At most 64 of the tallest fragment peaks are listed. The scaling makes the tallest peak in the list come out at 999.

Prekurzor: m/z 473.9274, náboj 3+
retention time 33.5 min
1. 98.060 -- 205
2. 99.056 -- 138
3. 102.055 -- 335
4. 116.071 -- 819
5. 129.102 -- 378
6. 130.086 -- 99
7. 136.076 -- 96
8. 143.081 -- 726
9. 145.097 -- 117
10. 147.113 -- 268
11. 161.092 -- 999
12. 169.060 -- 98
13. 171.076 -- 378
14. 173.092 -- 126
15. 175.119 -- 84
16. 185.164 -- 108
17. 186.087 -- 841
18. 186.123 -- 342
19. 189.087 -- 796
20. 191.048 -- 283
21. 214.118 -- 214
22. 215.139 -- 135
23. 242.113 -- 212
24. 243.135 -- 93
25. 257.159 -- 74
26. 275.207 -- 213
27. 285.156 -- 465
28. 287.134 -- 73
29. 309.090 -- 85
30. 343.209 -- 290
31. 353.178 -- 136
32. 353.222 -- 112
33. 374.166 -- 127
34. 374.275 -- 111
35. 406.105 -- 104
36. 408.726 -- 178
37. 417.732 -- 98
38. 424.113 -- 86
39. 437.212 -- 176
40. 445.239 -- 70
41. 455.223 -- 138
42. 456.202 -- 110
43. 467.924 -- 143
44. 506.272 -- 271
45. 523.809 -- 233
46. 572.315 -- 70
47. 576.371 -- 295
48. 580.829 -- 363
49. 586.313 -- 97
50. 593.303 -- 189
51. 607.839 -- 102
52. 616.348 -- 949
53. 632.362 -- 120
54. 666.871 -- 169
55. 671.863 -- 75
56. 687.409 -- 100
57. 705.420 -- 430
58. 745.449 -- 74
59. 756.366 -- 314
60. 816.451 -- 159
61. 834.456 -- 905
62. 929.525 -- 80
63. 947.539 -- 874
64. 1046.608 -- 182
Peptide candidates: {"STANVLEETTVKK": "99%"}
Modified residues: none; Chemical formula: C60H106N16O23; Error: -0.9 ppm; Bonds covered: 11 of 12; From protein: Remodeling and spacing factor 1 (RSF1, Q96T23); Protein positions: 266-278; Taxon: Homo sapiens; Measured neutral mass: 1418.760 Da
Peak assignments:
y1 147.113
y2 275.207
y3 374.275
y5 576.371
y6 705.420
y7 834.456
y7^2+ 417.732
y8 947.539
y9 1046.608
y9^2+ 523.809
y10^2+ 580.829
y11^2+ 616.348
y12^2+ 666.871
b2 189.087
b4 374.166
b6 586.313
y1-H2O 129.102
y1-NH3 130.086
y6-H2O 687.409
y7-H2O 816.451
y7-H2O^2+ 408.726
y8-H2O 929.525
y10-NH3^2+ 572.315
y11-NH3^2+ 607.839
b2-H2O 171.076
b3-H2O 242.113
b5-H2O 455.223
a2 161.092
precursor-H2O^3+ 467.924
TA-CO internal 145.097
TA internal 173.092
AN internal 186.087
NV-CO internal 186.123
NV internal 214.118
LE-CO internal 215.139
LE internal 243.135
ANV internal 285.156
TAN internal 287.134
imm. E 102.055

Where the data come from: Sampled organism(s): Homo sapiens. The proteins were cleaved with trypsin. Fragmentation: HCD.